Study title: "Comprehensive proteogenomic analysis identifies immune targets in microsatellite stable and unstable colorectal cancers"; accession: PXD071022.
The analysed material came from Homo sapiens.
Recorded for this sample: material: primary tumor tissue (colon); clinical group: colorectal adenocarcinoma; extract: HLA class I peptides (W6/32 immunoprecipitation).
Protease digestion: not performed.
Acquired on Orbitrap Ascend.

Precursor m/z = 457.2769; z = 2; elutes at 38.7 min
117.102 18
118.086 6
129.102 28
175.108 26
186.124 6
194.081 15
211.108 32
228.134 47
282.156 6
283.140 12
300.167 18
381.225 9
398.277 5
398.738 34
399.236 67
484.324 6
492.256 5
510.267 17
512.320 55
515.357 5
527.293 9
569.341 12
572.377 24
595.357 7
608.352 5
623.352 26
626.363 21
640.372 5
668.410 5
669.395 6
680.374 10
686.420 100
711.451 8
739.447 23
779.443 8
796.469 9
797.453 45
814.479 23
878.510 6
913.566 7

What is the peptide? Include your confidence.
VQNGKVIGV
Estimated confidence: 99%

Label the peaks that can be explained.
118.09 = y1; 175.11 = y2; 186.12 = int GK; 211.11 = b2-NH3; 228.13 = b2; 300.17 = int NGK; 398.28 = int GKVI; 398.74 = b8(2+); 399.24 = int NGKV; 510.27 = b5-NH3; 515.36 = y5; 527.29 = b5; 572.38 = y6; 608.35 = b6-H2O; 626.36 = b6; 669.40 = y7-NH3; 686.42 = y7; 711.45 = a7; 739.45 = b7; 779.44 = b8-NH3; 796.47 = b8; 797.45 = y8-NH3; 814.48 = y8

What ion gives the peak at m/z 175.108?
Assignment for m/z 175.108: y2, i.e. the last 2 residues (GV), charge 1+.

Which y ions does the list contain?
y1, y2, y5, y6, y7 and y8.

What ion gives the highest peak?
The peak at m/z 686.420 is the ion y7, which here means the last 7 residues (NGKVIGV), charge 1+.

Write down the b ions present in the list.
b2, b5, b6, b7 and b8.